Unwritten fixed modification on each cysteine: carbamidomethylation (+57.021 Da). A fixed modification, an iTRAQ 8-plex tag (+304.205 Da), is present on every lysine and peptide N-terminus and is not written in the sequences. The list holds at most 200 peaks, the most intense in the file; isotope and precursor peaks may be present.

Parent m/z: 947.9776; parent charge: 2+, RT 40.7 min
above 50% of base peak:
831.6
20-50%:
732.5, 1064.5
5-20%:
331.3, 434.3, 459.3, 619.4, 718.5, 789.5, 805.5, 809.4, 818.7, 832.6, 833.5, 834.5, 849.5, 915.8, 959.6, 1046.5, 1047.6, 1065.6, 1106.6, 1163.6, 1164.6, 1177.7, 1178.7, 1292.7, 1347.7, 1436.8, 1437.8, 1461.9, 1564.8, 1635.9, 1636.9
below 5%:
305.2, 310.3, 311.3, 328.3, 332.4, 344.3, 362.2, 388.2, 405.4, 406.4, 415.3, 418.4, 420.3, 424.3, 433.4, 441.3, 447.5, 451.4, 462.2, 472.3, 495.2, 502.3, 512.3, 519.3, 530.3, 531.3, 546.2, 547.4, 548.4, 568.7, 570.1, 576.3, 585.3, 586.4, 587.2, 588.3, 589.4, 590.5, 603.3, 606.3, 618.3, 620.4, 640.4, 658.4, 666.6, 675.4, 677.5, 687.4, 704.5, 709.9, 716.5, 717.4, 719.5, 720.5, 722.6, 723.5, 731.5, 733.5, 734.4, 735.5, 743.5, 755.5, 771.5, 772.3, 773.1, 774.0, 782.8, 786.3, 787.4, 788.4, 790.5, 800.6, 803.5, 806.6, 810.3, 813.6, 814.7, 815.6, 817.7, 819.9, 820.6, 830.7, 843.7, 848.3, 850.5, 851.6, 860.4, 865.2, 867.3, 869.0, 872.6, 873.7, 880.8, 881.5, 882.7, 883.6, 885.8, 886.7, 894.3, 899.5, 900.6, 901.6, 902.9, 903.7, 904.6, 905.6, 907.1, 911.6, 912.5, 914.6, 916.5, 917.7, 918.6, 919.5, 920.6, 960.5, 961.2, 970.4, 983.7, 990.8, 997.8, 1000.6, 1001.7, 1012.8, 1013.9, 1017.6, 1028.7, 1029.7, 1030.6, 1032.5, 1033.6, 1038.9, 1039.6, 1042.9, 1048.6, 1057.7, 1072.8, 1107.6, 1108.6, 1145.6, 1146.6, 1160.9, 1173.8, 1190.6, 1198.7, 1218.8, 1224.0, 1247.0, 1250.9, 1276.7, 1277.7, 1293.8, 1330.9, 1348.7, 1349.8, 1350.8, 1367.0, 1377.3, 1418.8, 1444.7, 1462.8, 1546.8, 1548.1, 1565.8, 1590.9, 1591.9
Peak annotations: 331.3: y3 +AQL; 459.3: y4 +Q; 546.2: y5 +S; 603.3: y6 +G; 718.5: y7 +D; 789.5: y8 +A; 1064.5: y10 +QM(ox); 1163.6: y11 +V; 1276.7: y12 +L; 1347.7: y13 +A; 1461.9: y14 +N; 434.3: b1 +E; 548.4: b2 +N; 619.4: b3 +A; 732.5: b4 +L; 831.6: b5 +V; 959.6: b6 +Q; 1106.6: b7 +M(ox); 1177.7: b8 +A; 1292.7: b9 +D; 1349.8: b10 +G; 1436.8: b11 +S; 1564.8: b12 +Q; 1635.9: b13 +A; 919.5: y9-NH3; 1046.5: y10-H2O; 1145.6: y11-H2O; 530.3: b2-H2O; 1418.8: b11-H2O; 704.5: a4; 620.4: b3 isotope; 719.5: y7 isotope; 733.5: b4 isotope; 790.5: y8 isotope; 832.6: b5 isotope; 920.6: y9-NH3 isotope; 960.5: b6 isotope; 1065.6: y10 isotope; 1107.6: b7 isotope; 1164.6: y11 isotope; 1178.7: b8 isotope; 1277.7: y12 isotope; 1293.8: b9 isotope; 1348.7: y13 isotope; 1350.8: b10 isotope; 1437.8: b11 isotope; 1462.8: y14 isotope; 1565.8: b12 isotope; 1636.9: b13 isotope
Top candidate: ENALVQM(ox)ADGSQAQL
P(correct): 99%
Modifications: oxidation on M7
Elemental formula: C71[13C]7H131N22[15N]O29S
Mass error: -0.1 ppm
Bonds covered: 13 of 14
Protein: Polypyrimidine tract-binding protein 1 (Ptbp1, Q00438)
Residues: 400-414
Residues whose order the peaks leave open: Q14-L15

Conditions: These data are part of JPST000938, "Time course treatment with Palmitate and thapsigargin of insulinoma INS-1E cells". The biological material was derived from Rattus rattus. Sample details: material: INS-1E insulinoma cells; strain: INS-1E. enzyme=trypsin. Instrument: LTQ Orbitrap Velos, CID. MS2 resolution: low (0.5 m/z tolerance).